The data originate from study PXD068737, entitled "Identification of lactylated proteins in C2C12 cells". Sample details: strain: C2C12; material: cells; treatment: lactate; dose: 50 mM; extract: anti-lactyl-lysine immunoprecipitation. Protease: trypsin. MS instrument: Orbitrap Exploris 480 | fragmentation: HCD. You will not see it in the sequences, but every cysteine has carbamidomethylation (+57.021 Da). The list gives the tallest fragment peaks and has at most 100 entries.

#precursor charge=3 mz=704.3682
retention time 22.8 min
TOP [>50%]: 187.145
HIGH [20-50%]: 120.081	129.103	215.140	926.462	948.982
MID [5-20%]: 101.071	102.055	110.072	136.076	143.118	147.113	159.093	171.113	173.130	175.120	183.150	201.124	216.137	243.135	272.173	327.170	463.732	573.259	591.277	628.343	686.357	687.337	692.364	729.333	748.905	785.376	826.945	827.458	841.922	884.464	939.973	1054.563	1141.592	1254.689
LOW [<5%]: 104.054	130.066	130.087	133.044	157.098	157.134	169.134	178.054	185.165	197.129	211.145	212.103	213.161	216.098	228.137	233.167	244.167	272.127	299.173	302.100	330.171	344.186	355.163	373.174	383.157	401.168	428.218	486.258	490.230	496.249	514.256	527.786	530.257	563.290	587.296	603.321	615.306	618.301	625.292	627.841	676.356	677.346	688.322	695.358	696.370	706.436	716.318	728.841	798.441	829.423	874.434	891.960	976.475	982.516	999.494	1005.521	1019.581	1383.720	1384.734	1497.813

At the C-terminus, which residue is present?
Residue: arginine (R).

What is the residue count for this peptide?
19 residues long.

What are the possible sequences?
{"TLEN[Deamidated]GVLELSKPLGEEEPR": "confident, 99%"}

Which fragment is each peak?
102.055 immonium E, 129.103 internal GV-CO, 143.118 internal LG-CO, 157.098 internal GV, 171.113 internal LG, 173.130 internal LS-CO, 175.120 y1, 183.150 internal PL-CO, 185.165 internal VL-CO, 187.145 a2, 197.129 b2-H2O, 201.124 internal LS, 211.145 internal PL, 213.161 internal VL, 215.140 b2, 216.137 internal SK, 243.135 internal LE, 272.127 internal N[Deamidated]GV, 272.173 y2, 302.100 internal EN[Deamidated]G, 344.186 b3, 401.168 internal EN[Deamidated]GV, 463.732 y8 2+, 527.786 y9 2+, 530.257 y4, 615.306 b6, 627.841 y11 2+, 628.343 y11 2+ iso1, 692.364 y12 2+, 716.318 y6, 748.905 y13 2+, 798.441 y14 2+, 826.945 y15 2+, 884.464 y16 2+, 926.462 y8, 939.973 y17-H2O 2+, 948.982 y17 2+, 1005.521 y18 2+, 1054.563 y9, 1141.592 y10, 1254.689 y11, 1383.720 y12, 1384.734 y12 iso1

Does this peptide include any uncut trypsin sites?
No.